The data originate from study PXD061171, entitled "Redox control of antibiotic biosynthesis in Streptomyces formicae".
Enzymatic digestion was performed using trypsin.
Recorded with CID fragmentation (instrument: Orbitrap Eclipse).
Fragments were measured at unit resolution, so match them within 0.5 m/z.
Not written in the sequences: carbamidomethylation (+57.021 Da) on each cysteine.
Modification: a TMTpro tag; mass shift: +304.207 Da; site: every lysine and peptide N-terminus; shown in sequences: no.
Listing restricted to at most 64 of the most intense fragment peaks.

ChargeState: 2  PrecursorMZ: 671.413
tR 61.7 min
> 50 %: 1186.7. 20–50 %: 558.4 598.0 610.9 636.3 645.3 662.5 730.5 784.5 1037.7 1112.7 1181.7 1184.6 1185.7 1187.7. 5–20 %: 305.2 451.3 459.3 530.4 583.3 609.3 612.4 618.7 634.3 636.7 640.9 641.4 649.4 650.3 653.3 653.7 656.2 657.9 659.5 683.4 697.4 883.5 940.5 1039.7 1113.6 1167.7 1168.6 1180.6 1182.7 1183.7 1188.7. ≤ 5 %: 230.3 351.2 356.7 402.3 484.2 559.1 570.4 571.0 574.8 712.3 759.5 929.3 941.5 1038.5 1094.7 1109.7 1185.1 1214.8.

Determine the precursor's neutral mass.
That works out to 1340.811 Da: (m/z − 1.00728) × 2.

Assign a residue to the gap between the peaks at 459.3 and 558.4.
The difference is 99.1, which corresponds to valine (V), residue mass 99.1.

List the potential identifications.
{"PGVTAPIVGAR": "99%"}

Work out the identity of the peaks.
459.3  b2+
530.4  a3+
558.4  b3+
612.4  y6+
641.4  b4-H2O+
659.5  b4+
662.5  prec-H2O++
683.4  y7+
730.5  b5+
784.5  y8+
883.5  y9+
940.5  y10+
941.5  y10+ M+1
1039.7  b8+
1167.7  b10+
1168.6  b10+ M+1

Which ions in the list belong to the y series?
y6, y7, y8, y9 and y10.